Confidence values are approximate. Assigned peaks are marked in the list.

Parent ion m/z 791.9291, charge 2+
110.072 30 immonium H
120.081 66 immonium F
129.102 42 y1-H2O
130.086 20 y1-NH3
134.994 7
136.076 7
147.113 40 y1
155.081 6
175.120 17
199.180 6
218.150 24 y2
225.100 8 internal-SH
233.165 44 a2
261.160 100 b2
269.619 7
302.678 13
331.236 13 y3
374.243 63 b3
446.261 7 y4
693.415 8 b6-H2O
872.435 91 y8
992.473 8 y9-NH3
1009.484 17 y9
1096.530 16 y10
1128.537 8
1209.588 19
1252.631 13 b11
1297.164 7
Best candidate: LFLLSHPDVDDLAK (0.99)
PTMs: none
Monoisotopic mass: 1581.8403 Da
Error: +2.1 ppm
Share of listed intensity explained: 86%
Backbone bonds with an ion: 9 of 13
Species: Brachypodium distachyon
Stretches of unproven order: L1-F2, P7-D10

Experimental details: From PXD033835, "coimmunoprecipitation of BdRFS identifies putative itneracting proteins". The sample was sourced from Brachypodium distachyon. Conditions of this sample: material: leaf; health: healthy; extract: co-immunoprecipitation eluate, in-gel trypsin digest. Peptides were produced with trypsin as the protease. Instrument = Q Exactive HF. Note that fragments of known charge are reported as if singly charged.